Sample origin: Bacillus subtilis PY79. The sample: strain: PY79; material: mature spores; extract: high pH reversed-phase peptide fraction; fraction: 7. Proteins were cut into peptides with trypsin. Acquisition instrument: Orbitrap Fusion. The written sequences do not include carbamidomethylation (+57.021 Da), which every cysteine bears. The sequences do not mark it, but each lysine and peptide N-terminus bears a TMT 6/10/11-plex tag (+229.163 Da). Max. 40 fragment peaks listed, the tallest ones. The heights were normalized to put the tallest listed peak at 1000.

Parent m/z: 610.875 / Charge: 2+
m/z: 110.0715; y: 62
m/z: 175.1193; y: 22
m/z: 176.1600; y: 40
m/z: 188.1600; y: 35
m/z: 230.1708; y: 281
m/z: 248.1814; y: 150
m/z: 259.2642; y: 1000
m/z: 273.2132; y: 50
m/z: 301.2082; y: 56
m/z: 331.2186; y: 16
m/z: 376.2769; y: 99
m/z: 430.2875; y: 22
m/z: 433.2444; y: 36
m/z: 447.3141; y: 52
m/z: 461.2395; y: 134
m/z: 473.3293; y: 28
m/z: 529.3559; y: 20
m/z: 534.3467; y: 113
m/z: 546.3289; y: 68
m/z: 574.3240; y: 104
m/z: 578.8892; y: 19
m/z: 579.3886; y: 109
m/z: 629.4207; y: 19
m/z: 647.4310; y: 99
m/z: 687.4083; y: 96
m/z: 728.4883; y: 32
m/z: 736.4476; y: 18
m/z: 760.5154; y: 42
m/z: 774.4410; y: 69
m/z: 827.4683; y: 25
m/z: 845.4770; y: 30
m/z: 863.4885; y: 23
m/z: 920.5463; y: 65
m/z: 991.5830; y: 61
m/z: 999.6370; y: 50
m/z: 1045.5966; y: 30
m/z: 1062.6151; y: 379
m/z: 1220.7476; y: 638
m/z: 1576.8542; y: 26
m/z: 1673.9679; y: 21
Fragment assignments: 376.28 [y_1 +K], 447.31 [y_2 +A], 534.35 [y_3 +S], 647.43 [y_4 +L], 760.52 [y_5 +I], 920.55 [y_6 +C], 301.21 [b_1 +A], 461.24 [b_2 +C], 574.32 [b_3 +I], 687.41 [b_4 +L], 774.44 [b_5 +S], 845.48 [b_6 +A], 430.29 [y_2-NH3], 629.42 [y_4-H2O], 827.47 [b_6-H2O], 273.21 [a_1], 433.24 [a_2], 546.33 [a_3], 1220.75 [p], 230.17 [cleaved tag]
Peptide matches: {"ACILSAK": 0.99}
Modifications: only the fixed ones
Theoretical neutral mass: 1219.7364 Da
Backbone bonds with an ion: 6 of 6
From protein: Uncharacterized protein YrhO (yrhO, O05405)
Location: 125-131
Taxon: Bacillus subtilis
Neutral mass: 1219.735 Da